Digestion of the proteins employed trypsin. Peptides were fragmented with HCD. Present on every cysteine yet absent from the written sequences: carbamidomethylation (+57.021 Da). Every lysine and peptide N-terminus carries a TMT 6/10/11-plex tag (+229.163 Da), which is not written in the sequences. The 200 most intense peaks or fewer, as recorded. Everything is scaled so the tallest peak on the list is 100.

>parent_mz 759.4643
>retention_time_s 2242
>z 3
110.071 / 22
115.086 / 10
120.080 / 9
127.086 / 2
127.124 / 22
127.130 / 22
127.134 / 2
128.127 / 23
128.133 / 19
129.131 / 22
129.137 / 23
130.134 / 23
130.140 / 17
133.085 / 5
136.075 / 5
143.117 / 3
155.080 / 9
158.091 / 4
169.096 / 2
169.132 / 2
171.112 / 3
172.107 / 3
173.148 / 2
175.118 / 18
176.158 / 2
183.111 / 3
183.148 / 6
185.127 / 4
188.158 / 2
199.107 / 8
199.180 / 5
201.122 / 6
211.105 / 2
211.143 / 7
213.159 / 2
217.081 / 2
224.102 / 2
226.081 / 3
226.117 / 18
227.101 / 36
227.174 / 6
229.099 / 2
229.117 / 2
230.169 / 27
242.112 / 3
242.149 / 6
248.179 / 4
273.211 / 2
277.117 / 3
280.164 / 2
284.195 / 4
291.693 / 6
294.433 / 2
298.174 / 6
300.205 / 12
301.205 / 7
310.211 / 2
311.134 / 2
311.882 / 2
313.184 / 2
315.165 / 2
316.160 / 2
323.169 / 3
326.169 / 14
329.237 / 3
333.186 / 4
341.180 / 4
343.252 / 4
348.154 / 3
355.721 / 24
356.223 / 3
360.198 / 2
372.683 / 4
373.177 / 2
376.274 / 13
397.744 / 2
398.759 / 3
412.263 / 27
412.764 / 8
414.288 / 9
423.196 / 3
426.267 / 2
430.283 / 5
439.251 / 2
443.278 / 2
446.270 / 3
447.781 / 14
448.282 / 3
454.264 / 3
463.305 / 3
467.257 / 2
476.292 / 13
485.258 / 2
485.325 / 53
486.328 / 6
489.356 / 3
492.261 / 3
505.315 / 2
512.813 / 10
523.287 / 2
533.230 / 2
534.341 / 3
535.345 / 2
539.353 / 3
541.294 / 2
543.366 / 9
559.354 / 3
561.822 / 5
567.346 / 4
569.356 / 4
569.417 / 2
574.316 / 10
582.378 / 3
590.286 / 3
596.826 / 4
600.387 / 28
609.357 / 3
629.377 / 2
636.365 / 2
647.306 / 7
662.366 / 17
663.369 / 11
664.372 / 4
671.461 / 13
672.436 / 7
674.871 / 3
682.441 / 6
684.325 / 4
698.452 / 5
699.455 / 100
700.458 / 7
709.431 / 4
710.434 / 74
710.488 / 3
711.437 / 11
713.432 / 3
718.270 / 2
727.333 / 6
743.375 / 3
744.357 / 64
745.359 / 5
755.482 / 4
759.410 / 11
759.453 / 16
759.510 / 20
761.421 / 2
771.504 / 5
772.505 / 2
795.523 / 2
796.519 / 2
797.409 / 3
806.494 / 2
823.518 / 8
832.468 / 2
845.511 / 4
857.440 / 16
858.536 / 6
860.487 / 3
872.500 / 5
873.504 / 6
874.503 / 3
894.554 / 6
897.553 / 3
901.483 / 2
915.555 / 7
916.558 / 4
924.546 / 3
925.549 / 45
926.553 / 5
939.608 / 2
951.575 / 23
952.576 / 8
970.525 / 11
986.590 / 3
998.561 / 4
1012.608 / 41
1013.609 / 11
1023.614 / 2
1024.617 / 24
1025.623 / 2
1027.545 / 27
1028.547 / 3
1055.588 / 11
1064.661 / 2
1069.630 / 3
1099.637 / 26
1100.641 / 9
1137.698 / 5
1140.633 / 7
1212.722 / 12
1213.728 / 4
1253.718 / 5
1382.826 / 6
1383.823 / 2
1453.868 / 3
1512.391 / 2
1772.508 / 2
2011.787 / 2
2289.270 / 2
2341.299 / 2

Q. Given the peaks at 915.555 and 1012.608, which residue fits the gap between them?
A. The observed gap, 97.053, agrees with the residue mass of proline (P), 97.053.

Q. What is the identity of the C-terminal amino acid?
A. R, that is, arginine.

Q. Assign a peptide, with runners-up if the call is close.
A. ALAPQLAGLLSPGSVLLLSAR (99%)

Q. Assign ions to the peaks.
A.
127.12,reporter ion
127.13,reporter ion
127.13,reporter ion
128.13,reporter ion
128.13,reporter ion
129.13,reporter ion
129.14,reporter ion
130.13,reporter ion
130.14,reporter ion
158.09,y1-17
175.12,y1
224.10,internal SPG-18
230.17,cleaved tag
242.11,internal SPG
242.15,internal LAG
273.21,a1
280.16,internal LSP-18
284.20,internal GLL
298.17,internal LSP
301.21,b1
313.18,internal QLA
316.16,y3-17
333.19,y3
341.18,internal PGSV
414.29,b2
446.27,y4
454.26,internal PGSVL
467.26,internal PQLAG
485.33,b3
486.33,b3 iso1
559.35,y5
567.35,internal PGSVLL
582.38,b4
672.44,y6
682.44,a5
710.43,b5
711.44,b5 iso1
771.50,y7
772.51,y7 iso1
795.52,a6
806.49,b6-17
823.52,b6
858.54,y8
894.55,b7
897.55,y9-18
915.56,y9
916.56,y9 iso1
951.58,b8
952.58,b8 iso1
1012.61,y10
1013.61,y10 iso1
1064.66,b9
1099.64,y11
1100.64,y11 iso1
1212.72,y12
1213.73,y12 iso1
1382.83,y14
1383.82,y14 iso1
1453.87,y15